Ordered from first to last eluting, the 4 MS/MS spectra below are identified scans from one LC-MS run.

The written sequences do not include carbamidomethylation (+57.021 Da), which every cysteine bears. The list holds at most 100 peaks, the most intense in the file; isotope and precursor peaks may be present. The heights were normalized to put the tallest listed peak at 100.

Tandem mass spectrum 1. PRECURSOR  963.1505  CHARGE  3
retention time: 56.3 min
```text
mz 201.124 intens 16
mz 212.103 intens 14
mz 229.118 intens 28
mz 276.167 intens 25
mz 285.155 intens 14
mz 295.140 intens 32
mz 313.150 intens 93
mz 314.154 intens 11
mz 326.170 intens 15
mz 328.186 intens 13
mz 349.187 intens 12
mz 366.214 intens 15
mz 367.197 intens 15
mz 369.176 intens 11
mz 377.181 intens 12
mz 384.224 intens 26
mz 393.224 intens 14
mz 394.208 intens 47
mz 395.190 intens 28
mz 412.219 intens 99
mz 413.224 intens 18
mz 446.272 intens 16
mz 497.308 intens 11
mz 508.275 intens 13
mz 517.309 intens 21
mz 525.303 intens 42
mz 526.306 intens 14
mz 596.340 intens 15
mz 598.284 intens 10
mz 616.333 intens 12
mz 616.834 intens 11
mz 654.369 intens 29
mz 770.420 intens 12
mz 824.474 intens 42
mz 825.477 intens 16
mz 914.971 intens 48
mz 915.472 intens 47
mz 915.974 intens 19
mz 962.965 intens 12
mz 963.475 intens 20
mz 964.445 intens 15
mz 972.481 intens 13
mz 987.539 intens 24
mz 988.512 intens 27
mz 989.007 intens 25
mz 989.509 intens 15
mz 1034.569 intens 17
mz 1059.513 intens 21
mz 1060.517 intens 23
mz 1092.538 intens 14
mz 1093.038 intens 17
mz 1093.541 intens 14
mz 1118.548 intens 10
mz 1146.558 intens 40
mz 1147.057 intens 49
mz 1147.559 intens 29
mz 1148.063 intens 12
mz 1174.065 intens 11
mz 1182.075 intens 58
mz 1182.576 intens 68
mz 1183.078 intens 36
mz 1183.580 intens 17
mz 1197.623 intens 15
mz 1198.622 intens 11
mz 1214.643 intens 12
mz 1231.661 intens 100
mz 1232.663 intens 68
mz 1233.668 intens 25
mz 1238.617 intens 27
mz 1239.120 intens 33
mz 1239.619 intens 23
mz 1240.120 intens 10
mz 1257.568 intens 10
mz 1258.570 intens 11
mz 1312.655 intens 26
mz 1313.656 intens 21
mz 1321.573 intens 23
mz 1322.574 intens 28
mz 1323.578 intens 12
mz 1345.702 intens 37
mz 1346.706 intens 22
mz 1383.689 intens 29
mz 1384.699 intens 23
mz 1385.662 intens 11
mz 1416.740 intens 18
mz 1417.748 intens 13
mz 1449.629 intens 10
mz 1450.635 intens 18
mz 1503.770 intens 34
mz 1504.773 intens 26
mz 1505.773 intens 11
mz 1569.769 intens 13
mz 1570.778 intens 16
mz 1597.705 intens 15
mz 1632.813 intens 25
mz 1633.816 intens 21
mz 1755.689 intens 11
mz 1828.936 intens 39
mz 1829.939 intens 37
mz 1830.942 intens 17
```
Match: [+26.0157]-QGTVIAGGSDFPVESANPFYGLHAAVTR
Certainty: strong
Other candidates: none in contention
Annotation:
int. TV	201.12
b2	212.10
int. VE	229.12
y2	276.17
a3	285.16
b3-H2O	295.14
b3	313.15
b3 M+1	314.15
int. PVE	326.17
a4	384.22
int. LHAA	393.22
b4-H2O	394.21
b4-NH3	395.19
b4	412.22
b4 M+1	413.22
y4	446.27
a5	497.31
b5-NH3	508.28
y5	517.31
b5	525.30
b5 M+1	526.31
b6	596.34
int. PVESAN	598.28
y11^2	616.33
y11^2 M+1	616.83
y6	654.37
y8	824.47
y8 M+1	825.48
y17^2	914.97
y17^2 M+1	915.47
y17^2 M+2	915.97
y9	987.54
y18^2	988.51
y18^2 M+1	989.01
y18^2 M+2	989.51
b11	1059.51
b11 M+1	1060.52
y22^2	1146.56
y22^2 M+1	1147.06
y22^2 M+2	1147.56
y22^2 M+3	1148.06
y23^2	1182.08
y23^2 M+1	1182.58
y23^2 M+2	1183.08
y23^2 M+3	1183.58
y11-NH3	1214.64
y11	1231.66
y11 M+1	1232.66
y11 M+2	1233.67
y24^2	1238.62
y24^2 M+1	1239.12
y24^2 M+2	1239.62
y24^2 M+3	1240.12
y12	1345.70
y12 M+1	1346.71
y13	1416.74
y13 M+1	1417.75
y14	1503.77
y14 M+1	1504.77
y14 M+2	1505.77
y15	1632.81
y15 M+1	1633.82
y17	1828.94
y17 M+1	1829.94
y17 M+2	1830.94

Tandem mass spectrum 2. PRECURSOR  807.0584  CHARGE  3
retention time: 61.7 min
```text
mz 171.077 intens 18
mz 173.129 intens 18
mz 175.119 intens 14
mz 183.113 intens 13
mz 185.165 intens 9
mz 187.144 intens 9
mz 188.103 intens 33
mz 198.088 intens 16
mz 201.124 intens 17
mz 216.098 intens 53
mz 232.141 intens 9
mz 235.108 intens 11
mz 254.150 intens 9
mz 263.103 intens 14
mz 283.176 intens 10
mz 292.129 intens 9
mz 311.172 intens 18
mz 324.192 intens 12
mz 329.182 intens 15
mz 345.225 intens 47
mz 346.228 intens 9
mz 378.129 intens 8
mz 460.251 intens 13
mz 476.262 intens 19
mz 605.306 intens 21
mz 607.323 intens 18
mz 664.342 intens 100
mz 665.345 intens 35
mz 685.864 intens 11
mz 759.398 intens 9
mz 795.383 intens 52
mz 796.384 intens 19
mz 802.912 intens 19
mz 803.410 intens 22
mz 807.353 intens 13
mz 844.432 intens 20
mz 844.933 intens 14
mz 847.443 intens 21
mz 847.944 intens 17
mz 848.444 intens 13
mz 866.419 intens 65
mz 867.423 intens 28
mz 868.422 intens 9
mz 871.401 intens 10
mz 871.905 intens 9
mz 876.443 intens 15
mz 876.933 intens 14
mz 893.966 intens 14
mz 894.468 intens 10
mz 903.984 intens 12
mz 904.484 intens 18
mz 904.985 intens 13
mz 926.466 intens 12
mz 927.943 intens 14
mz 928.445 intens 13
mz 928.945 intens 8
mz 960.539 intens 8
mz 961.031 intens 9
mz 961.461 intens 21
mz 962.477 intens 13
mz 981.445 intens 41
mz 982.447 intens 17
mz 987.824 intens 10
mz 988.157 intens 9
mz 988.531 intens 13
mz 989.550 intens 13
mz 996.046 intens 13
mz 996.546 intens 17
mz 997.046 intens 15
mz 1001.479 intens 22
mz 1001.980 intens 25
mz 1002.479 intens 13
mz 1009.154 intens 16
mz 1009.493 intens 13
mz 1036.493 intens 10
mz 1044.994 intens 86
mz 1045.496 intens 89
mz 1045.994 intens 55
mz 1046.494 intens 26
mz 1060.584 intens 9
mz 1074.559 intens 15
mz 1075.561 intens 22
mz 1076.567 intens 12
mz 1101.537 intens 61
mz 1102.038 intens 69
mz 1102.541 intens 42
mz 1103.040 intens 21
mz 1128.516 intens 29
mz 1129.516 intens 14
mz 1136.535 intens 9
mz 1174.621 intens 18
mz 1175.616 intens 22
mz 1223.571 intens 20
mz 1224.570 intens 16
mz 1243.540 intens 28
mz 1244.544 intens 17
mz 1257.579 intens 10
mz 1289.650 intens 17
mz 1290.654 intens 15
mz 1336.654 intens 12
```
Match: NTLSFLRDQVDFDAMGFDLGR isolated at M+2
Certainty: very strong
Other candidates: none in contention
Annotation:
int. LS-CO	173.13
y1	175.12
int. LS-H2O	183.11
a2	188.10
b2-H2O	198.09
int. LS	201.12
b2	216.10
y2	232.14
int. SF	235.11
int. DF	263.10
b3-H2O	311.17
b3	329.18
y3	345.23
y3 M+1	346.23
int. DFD	378.13
y4	460.25
y5	607.32
y6	664.34
y6 M+1	665.35
y7	795.38
y7 M+1	796.38
y8	866.42
y8 M+1	867.42
y8 M+2	868.42
y15^2	871.40
y15^2 M+1	871.91
y16^2	927.94
y16^2 M+1	928.45
y16^2 M+2	928.95
y9	981.45
y9 M+1	982.45
y17^2	1001.48
y17^2 M+1	1001.98
y17^2 M+2	1002.48
y18^2	1044.99
y18^2 M+1	1045.50
y18^2 M+2	1045.99
y18^2 M+3	1046.49
b9	1075.56
b9 M+1	1076.57
y19^2	1101.54
y19^2 M+1	1102.04
y19^2 M+2	1102.54
y19^2 M+3	1103.04
y10	1128.52
y10 M+1	1129.52
b10	1174.62
b10 M+1	1175.62
y11	1243.54
y11 M+1	1244.54
b11	1289.65
b11 M+1	1290.65

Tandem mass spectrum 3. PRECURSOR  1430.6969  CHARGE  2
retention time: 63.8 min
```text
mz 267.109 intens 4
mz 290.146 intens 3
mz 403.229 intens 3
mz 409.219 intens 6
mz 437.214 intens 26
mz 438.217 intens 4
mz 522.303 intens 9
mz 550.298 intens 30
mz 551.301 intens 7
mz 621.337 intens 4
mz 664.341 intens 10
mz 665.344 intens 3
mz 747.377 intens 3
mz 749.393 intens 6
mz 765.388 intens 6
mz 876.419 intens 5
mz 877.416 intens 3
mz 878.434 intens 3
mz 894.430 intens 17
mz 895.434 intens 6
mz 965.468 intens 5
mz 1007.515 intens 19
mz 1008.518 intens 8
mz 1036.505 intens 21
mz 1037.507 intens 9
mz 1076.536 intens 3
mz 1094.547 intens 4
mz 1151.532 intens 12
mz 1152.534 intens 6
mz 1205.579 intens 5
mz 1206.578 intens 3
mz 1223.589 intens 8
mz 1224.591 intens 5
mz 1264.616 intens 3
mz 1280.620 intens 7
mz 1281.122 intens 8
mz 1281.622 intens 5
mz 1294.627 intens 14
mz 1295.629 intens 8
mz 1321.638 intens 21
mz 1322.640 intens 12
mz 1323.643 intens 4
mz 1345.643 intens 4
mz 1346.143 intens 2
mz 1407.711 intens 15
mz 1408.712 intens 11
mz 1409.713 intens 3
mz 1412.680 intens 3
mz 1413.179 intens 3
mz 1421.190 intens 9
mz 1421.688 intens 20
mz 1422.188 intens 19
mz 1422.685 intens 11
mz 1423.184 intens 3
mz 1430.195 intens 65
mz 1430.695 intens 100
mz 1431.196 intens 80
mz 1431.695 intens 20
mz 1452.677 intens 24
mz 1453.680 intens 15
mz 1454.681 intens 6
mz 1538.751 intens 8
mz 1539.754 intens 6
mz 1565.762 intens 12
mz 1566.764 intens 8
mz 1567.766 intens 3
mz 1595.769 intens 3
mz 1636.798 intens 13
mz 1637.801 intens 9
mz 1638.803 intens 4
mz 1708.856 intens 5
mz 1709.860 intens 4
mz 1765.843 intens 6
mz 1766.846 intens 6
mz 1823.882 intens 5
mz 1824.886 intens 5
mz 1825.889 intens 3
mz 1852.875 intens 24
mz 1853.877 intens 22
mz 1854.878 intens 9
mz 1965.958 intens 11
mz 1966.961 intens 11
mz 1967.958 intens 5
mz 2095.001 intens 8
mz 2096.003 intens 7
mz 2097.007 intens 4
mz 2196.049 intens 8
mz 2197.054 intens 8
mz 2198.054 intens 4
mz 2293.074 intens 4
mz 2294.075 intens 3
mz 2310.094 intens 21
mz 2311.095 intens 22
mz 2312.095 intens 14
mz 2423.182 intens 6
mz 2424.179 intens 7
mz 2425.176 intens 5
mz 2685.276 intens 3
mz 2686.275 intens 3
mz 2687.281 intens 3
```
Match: AVEHINTEISEAIMGLDASEQAFLDR isolated at M+1
Certainty: very strong
Other candidates: none in contention
Annotation:
int. EH	267.11
y2	290.15
y3	403.23
a4	409.22
b4	437.21
b4 M+1	438.22
a5	522.30
b5	550.30
b5 M+1	551.30
y5	621.34
b6	664.34
b6 M+1	665.34
b7-H2O	747.38
y6	749.39
b7	765.39
b8-H2O	876.42
b8-H2O M+1	877.42
y7	878.43
b8	894.43
b8 M+1	895.43
y8	965.47
b9	1007.52
b9 M+1	1008.52
y9	1036.51
y9 M+1	1037.51
b10-H2O	1076.54
b10	1094.55
y10	1151.53
y10 M+1	1152.53
b11-H2O	1205.58
b11-H2O M+1	1206.58
b11	1223.59
b11 M+1	1224.59
y11	1264.62
y23^2	1280.62
y23^2 M+1	1281.12
y23^2 M+2	1281.62
b12	1294.63
b12 M+1	1295.63
y12	1321.64
y12 M+1	1322.64
y12 M+2	1323.64
b13	1407.71
b13 M+1	1408.71
b13 M+2	1409.71
precursor-H2O^2	1421.19
precursor-NH3^2	1421.69
precursor-NH3^2 M+1	1422.19
precursor-NH3^2 M+2	1422.69
precursor-NH3^2 M+3	1423.18
precursor^2	1430.20
precursor^2 M+1	1430.70
precursor^2 M+2	1431.20
precursor^2 M+3	1431.70
y13	1452.68
y13 M+1	1453.68
y13 M+2	1454.68
b14	1538.75
b14 M+1	1539.75
y14	1565.76
y14 M+1	1566.76
y14 M+2	1567.77
b15	1595.77
y15	1636.80
y15 M+1	1637.80
y15 M+2	1638.80
b16	1708.86
b16 M+1	1709.86
y16	1765.84
y16 M+1	1766.85
b17	1823.88
b17 M+1	1824.89
b17 M+2	1825.89
y17	1852.88
y17 M+1	1853.88
y17 M+2	1854.88
y18	1965.96
y18 M+1	1966.96
y18 M+2	1967.96
y19	2095.00
y19 M+1	2096.00
y19 M+2	2097.01
y20	2196.05
y20 M+1	2197.05
y20 M+2	2198.05
b22-NH3	2293.07
b22-NH3 M+1	2294.08
b22	2310.09
b22 M+1	2311.10
b22 M+2	2312.10
y22	2423.18
y22 M+1	2424.18
y22 M+2	2425.18
b25	2685.28
b25 M+1	2686.28
b25 M+2	2687.28

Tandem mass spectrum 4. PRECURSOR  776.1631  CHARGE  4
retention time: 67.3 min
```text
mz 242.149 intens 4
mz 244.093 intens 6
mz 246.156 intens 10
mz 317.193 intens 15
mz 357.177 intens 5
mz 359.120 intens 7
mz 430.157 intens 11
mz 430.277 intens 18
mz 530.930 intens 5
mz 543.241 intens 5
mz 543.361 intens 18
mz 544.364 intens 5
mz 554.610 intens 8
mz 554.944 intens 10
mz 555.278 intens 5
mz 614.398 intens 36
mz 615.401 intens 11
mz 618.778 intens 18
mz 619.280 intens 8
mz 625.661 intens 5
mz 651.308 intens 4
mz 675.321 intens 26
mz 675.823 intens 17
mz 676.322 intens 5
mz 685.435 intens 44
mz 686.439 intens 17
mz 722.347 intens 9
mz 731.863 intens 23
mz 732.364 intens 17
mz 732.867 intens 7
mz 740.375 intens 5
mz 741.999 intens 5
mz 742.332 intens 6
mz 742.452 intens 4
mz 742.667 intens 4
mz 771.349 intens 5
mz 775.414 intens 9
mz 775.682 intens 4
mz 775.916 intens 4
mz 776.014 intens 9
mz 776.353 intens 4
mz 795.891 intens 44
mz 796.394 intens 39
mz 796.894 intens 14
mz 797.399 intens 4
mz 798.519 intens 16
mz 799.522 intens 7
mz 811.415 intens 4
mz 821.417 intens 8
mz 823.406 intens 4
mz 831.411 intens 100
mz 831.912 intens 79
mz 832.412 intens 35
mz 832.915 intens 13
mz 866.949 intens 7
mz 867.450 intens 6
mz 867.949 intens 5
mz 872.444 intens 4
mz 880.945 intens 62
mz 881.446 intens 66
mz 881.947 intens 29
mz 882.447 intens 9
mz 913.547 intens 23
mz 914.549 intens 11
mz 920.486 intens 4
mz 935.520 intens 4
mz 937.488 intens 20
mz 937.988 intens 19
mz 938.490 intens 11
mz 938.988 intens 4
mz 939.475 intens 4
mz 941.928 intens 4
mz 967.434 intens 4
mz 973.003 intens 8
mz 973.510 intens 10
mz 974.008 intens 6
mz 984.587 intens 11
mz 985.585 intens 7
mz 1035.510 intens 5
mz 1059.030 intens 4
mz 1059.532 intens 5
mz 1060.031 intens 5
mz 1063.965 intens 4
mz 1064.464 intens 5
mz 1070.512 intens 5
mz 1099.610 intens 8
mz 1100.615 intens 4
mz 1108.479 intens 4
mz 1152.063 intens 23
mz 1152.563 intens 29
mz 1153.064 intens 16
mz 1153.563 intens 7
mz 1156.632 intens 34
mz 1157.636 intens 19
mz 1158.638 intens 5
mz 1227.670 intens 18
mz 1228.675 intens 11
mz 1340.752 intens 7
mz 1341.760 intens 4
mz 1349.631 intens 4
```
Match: ARQNWDEHAQILQAVIAGDADLAALLAAR isolated at M+1
Certainty: very strong
Other candidates: none in contention
Annotation:
int. QI	242.15
int. AGD	244.09
y2	246.16
y3	317.19
int. IAGD	357.18
int. GDAD	359.12
y4	430.28
b13^3	530.93
y5	543.36
y5 M+1	544.36
b14^3	554.61
b14^3 M+1	554.94
b14^3 M+2	555.28
y6	614.40
y6 M+1	615.40
b10^2	618.78
b10^2 M+1	619.28
b11^2	675.32
b11^2 M+1	675.82
b11^2 M+2	676.32
y7	685.44
y7 M+1	686.44
b12^2	731.86
b12^2 M+1	732.36
b12^2 M+2	732.87
b6	771.35
precursor^4	775.92
b13^2	795.89
b13^2 M+1	796.39
b13^2 M+2	796.89
b13^2 M+3	797.40
y8	798.52
y8 M+1	799.52
b14^2	831.41
b14^2 M+1	831.91
b14^2 M+2	832.41
b14^2 M+3	832.92
b15^2	880.95
b15^2 M+1	881.45
b15^2 M+2	881.95
b15^2 M+3	882.45
y9	913.55
y9 M+1	914.55
b16^2	937.49
b16^2 M+1	937.99
b16^2 M+2	938.49
b16^2 M+3	938.99
b17^2	973.00
b17^2 M+1	973.51
b17^2 M+2	974.01
y10	984.59
y10 M+1	985.59
b19^2	1059.03
b19^2 M+1	1059.53
b19^2 M+2	1060.03
y11	1099.61
y11 M+1	1100.62
b21^2	1152.06
b21^2 M+1	1152.56
b21^2 M+2	1153.06
b21^2 M+3	1153.56
y12	1156.63
y12 M+1	1157.64
y12 M+2	1158.64
y13	1227.67
y13 M+1	1228.68
y14	1340.75
y14 M+1	1341.76
b11	1349.63

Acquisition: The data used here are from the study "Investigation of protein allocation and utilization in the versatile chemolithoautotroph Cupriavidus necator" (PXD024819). Species of origin: Cupriavidus necator H16. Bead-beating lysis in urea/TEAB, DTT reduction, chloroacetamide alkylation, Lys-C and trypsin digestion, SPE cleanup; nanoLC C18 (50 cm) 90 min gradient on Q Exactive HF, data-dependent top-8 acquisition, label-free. Recorded for this sample: strain: H16 (DSM 428); genome: GCA_000009285.2; material: whole cells; setting: chemostat steady state; medium: minimal medium, ammonium limitation (fructose carbon source); dilution rate: 0.20 per hour. The digest was prepared with trypsin. Instrument: Q Exactive HF (fragmentation by HCD).